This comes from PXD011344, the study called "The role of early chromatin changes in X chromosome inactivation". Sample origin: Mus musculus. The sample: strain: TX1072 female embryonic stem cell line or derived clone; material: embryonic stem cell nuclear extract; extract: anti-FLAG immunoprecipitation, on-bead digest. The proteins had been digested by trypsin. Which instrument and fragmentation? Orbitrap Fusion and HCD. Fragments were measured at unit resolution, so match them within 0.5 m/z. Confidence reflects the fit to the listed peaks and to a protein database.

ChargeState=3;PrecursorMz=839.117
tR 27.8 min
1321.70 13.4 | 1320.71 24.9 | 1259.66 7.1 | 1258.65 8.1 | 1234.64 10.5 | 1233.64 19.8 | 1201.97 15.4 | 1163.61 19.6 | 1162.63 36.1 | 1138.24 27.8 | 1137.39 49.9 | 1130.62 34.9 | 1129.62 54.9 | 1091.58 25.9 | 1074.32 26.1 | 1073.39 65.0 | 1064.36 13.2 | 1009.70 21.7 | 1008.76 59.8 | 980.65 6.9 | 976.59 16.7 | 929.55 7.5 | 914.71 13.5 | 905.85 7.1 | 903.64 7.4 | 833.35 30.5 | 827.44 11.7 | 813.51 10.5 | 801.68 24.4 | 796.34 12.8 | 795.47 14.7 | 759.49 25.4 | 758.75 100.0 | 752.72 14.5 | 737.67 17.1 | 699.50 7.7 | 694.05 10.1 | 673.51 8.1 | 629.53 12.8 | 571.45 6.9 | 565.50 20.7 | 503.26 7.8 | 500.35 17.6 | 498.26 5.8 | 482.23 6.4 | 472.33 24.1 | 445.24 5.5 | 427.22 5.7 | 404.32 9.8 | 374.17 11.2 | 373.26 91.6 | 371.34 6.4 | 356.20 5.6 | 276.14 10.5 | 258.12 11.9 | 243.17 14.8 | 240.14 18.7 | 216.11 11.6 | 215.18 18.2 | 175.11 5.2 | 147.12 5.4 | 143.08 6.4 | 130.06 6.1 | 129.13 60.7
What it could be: {"IEKEGMQLISEKPETEAVVKEK": "99%"}
Modifications: none; Elemental formula: C109H187N27O38S; Monoisotopic mass: 2514.3251 Da; Matched intensity: 55%; Bonds covered: 14 of 21; Stretches of unproven order: G5-M6, Q7-L8, S10-E11, K12-E14, T15-E16, A17-V18
Peak annotations: 129.13 = y1-H2O; 147.12 = y1; 215.18 = a2; 243.17 = b2; 258.12 = y2-H2O; 276.14 = y2; 371.34 = b3; 404.32 = y3; 472.33 = a4; 482.23 = b4-H2O; 500.35 = b4; 503.26 = y4; 565.50 = b10++ or y10++; 629.53 = y11++; 673.51 = y6; 694.05 = b12++ or y12++; 737.67 = y13++; 758.75 = y20+++; 801.68 = y21+++; 833.35 = p-H2O+++; 903.64 = y8; 914.71 = y16++; 929.55 = b8; 1008.76 = y18++; 1073.39 = y19++; 1129.62 = y10 or b10; 1137.39 = y20++; 1201.97 = y21++; 1258.65 = b11; 1259.66 = b11 iso1